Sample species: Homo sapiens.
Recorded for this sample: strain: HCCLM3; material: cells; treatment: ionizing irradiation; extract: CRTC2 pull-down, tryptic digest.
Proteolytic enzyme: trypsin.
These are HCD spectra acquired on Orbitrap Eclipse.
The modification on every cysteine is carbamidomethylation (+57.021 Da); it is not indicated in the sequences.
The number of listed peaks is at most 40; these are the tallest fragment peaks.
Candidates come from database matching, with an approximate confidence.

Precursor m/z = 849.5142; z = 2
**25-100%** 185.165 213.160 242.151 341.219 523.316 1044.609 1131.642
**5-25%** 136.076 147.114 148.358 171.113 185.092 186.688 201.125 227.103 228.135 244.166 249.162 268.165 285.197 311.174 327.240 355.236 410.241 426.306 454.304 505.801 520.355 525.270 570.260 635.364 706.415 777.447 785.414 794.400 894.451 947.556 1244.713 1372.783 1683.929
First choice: VLIGALSPGLAADFLLK (99%)
Mods: none; Elemental formula: C81H136N18O21; Monoisotopic mass: 1697.0127 Da; Precursor error: +0.6 ppm; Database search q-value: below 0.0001; From protein: Methylmalonic aciduria type A protein, mitochondrial (MMAA, Q8IVH4); Position in protein: 396-412; Taxon: Homo sapiens
Identified fragments:
- 1044.609: y10
- 1131.642: y11
- 213.160: b2
- 185.165: a2
- 242.151: internal-IGA
- 454.304: b5
- 355.236: internal-LIGA
- 1372.783: y14
- 520.355: y4
- 1244.713: y12
- 426.306: a5
- 410.241: internal-PGLAA
- 525.270: internal-PGLAAD
- 777.447: y7
- 947.556: y9
- 171.113: internal-IG
- 706.415: y6
- 268.165: internal-PGL
- 185.092: internal-SP
- 147.114: y1
- 201.125: internal-LS